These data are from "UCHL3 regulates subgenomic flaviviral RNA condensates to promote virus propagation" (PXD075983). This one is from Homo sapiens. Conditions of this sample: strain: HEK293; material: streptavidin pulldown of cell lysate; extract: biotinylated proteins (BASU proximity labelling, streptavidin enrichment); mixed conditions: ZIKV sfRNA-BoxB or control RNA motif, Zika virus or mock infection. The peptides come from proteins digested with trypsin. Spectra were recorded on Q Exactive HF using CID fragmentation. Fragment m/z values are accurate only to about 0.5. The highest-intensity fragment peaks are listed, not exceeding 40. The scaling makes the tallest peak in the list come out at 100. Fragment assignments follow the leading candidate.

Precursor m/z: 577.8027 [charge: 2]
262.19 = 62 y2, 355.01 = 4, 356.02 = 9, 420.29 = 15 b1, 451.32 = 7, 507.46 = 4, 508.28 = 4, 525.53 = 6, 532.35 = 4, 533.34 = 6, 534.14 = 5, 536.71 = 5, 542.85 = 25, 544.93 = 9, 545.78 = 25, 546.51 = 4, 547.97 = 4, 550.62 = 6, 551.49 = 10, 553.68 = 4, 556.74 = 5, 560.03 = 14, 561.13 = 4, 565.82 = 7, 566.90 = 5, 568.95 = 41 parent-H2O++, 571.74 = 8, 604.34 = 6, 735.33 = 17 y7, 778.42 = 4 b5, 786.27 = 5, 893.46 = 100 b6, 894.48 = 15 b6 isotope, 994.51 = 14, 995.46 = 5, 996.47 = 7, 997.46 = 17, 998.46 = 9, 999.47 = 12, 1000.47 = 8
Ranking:
1. [TMTpro]-DLASSDSR 0.95
Modifications: a TMTpro tag on the N-terminus
Mass error: +0.8 ppm
Backbone bonds with an ion: 3 of 7
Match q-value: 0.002
Species: Homo sapiens
Measured neutral mass: 1153.591 Da
Stretches of unproven order: L2-S5, S7-R8